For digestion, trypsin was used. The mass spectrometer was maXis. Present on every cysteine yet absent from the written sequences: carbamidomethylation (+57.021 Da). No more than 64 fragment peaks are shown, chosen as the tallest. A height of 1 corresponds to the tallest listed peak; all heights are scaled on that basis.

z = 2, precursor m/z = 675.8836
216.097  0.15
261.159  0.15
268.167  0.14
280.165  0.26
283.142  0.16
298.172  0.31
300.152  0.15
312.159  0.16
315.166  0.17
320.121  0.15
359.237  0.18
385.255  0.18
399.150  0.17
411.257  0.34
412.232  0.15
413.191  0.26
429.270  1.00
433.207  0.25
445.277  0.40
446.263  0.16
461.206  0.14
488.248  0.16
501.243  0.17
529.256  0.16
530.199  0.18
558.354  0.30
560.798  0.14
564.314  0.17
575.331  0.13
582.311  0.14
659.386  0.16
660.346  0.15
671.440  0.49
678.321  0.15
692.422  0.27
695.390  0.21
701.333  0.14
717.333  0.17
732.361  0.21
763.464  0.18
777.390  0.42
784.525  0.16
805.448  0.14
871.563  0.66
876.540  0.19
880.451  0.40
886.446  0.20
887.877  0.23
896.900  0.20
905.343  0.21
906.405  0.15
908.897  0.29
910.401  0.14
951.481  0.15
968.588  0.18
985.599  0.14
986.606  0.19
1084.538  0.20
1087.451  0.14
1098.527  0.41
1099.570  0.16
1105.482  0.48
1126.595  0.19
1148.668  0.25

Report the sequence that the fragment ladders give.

With a charge of 2+, the precursor at m/z 675.8836 amounts to 1349.753 Da as a neutral molecule.

Start at 19.018 (water plus a proton) and follow the y series from the C-terminus:
y? 445.277: +426.259 = an unassigned stretch
y? 558.354: +113.077 = L/I
y? 671.440: +113.086 = L/I
y? 784.525: +113.085 = L/I
y? 871.563: +87.038 = S
y? 985.599: +114.036 = N
y? 1148.668: +163.069 = Y
The whole peptide (MH+) lies 202.09 above the last y ion, matching perhaps A + M, or T + T (order unknown)

Partial sequence: <gap 202.09>YNSLLL<gap 426.259>. L stands for leucine or isoleucine, which have the same mass.

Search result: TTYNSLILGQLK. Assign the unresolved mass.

The gap of 202.09 is TT, calculated 202.095.
The gap of 426.259 is GQLK, calculated 426.259.
Whole peptide: calculated 1349.755 Da, measured 1349.753.

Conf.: confident
Labelled peaks: {"y4": 445.277, "y5": 558.354, "y6": 671.440, "y7": 784.525, "y8": 871.563, "y9-NH3": 968.588, "y9": 985.599, "y10": 1148.668}